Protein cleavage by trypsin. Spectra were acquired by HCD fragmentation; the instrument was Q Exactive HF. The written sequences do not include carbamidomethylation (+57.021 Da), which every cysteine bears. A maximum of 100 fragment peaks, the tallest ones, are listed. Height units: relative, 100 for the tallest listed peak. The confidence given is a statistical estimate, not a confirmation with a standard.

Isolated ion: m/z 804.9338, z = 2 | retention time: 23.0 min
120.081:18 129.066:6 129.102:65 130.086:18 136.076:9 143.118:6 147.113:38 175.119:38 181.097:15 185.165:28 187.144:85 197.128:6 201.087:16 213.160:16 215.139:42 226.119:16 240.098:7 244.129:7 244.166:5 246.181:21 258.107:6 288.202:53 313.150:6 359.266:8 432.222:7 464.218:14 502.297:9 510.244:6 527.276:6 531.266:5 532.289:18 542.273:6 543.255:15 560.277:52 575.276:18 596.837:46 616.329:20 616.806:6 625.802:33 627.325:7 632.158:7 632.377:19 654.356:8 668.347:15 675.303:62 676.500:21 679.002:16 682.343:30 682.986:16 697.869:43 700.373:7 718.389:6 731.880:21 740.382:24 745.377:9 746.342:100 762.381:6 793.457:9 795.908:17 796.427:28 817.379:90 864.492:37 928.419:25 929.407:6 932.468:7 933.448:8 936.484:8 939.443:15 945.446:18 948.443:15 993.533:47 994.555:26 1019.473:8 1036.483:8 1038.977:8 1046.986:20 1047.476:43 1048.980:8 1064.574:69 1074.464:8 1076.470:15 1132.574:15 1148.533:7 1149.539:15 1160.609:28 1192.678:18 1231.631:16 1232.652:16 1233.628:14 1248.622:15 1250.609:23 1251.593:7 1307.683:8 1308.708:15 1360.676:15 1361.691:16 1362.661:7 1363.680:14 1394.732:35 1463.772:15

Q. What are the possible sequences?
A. TLSDKAEAYRDIVK
Confidence: 0.99

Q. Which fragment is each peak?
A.
129.102 → y1-H2O
130.086 → y1-NH3
136.076 → Y immonium
147.113 → y1
187.144 → a2
197.128 → b2-H2O
215.139 → b2
246.181 → y2
359.266 → y3
527.276 → b5-H2O
596.837 → y10²⁺
616.329 → b6
616.806 → b11-H2O²⁺
625.802 → b11²⁺
654.356 → y11²⁺
682.343 → b12²⁺
697.869 → y12²⁺
731.880 → b13²⁺
745.377 → b7
793.457 → y6
796.427 → parent-NH3²⁺
864.492 → y7
993.533 → y8
1064.574 → y9
1192.678 → y10
1250.609 → b11
1307.683 → y11
1363.680 → b12
1394.732 → y12

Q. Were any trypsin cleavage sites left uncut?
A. n = 2; after K5 and R10.

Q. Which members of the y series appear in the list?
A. y1, y2, y3, y6, y7, y8, y9, y10, y11 and y12.